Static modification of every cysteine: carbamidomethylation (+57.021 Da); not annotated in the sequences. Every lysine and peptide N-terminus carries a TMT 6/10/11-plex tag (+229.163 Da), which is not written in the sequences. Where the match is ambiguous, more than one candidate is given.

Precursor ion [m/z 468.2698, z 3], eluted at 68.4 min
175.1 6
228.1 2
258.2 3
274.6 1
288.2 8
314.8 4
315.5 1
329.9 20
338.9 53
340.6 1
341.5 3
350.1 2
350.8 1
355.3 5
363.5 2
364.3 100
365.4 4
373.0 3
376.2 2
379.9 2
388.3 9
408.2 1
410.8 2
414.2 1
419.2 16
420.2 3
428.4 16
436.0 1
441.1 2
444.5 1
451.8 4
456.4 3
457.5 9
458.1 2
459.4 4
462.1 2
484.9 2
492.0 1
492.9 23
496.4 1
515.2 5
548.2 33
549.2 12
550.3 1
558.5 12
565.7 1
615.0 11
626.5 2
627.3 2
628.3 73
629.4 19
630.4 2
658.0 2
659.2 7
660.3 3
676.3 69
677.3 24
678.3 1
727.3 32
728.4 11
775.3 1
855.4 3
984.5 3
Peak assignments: y1 (175.1), y2 (288.2), y5²⁺ (338.9), b5-H2O²⁺ (355.3), b5²⁺ (364.3), y6²⁺ (388.3), y3 (419.2), y3 iso1 (420.2), b6²⁺ (428.4), b7²⁺ (492.9), b3 (515.2), y4 (548.2), y4 iso1 (549.2), b8²⁺ or y9²⁺ (558.5), b9²⁺ (615.0), b4 (628.3), b4 iso1 (629.4), y5 (676.3), y5 iso1 (677.3), b5 (727.3), b5 iso1 (728.4), b6 (855.4), b7 (984.5)
Peptide call: GLDLVQEMIR
ID confidence: near certain
Modifications: only the fixed ones
Formula: C58[13C]4H108N15[15N]O18S
Precursor mass error: +1.6 ppm
Intensity explained: 83%
Backbone bonds with an ion: 7 of 9
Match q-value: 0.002
Measured neutral mass: 1401.788 Da
Peptide ends: one end was not made by the enzyme

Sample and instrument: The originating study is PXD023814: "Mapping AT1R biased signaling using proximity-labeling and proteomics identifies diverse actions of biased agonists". Organism of origin: Homo sapiens. The sample: material: cells (streptavidin-enriched proximity-labeled proteins); genotype: doxycycline-inducible AT1R-APEX overexpression; extract: biotin-streptavidin enrichment; method: TMT multiplexed labeling, Orbitrap. Protease for the digest: trypsin. Fragmentation was carried out by CID. Fragment tolerance: 0.5 m/z.